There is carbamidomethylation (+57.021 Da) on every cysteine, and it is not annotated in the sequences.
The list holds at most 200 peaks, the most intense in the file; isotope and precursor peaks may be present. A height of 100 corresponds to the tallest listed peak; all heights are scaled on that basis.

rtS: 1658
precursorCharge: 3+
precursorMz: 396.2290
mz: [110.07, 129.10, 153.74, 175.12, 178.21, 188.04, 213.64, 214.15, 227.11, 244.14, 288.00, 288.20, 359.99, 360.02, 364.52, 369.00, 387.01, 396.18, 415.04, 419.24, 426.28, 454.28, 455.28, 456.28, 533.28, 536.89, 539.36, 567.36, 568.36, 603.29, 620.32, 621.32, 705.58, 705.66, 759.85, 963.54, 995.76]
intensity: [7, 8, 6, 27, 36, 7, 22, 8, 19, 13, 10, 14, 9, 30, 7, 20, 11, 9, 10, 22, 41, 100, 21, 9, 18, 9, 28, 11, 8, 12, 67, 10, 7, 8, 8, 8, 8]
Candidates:
* SRPLISNMIR [99%]
Mods: none
Chemical formula: C50H91N17O14S
Monoisotopic mass: 1185.6652 Da
Error: -0.0 ppm
Intensity explained: 63%
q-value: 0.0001
Protein match: Chromosome-partitioning protein parB (parB, I7GC04)
Residues: 215-224
Measured neutral mass: 1185.665 Da
Ion assignments: y1 at 175.12, b2-NH3 at 227.11, b2 at 244.14, y2 at 288.20, y3 at 419.24, a4 at 426.28, b4 at 454.28, b4 iso1 at 455.28, b4 iso2 at 456.28, y4 at 533.28, a5 at 539.36, b5 at 567.36, b5 iso1 at 568.36, y5-NH3 at 603.29, y5 at 620.32, y5 iso1 at 621.32

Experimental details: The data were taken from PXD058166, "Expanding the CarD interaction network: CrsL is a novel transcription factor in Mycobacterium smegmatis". The material is from Mycolicibacterium smegmatis. Experimental condition: material: cells; genotype: ApeB-FLAG; treatment: anhydrotetracycline induction; dose: 10 ng/mL anhydrotetracycline; time: stationary phase (24 h); medium: Middlebrook 7H9 with 0.2% glycerol and 0.05% Tween 80; extract: anti-FLAG immunoprecipitation eluate. The protease used was trypsin. Acquisition: HCD on Orbitrap Fusion Lumos.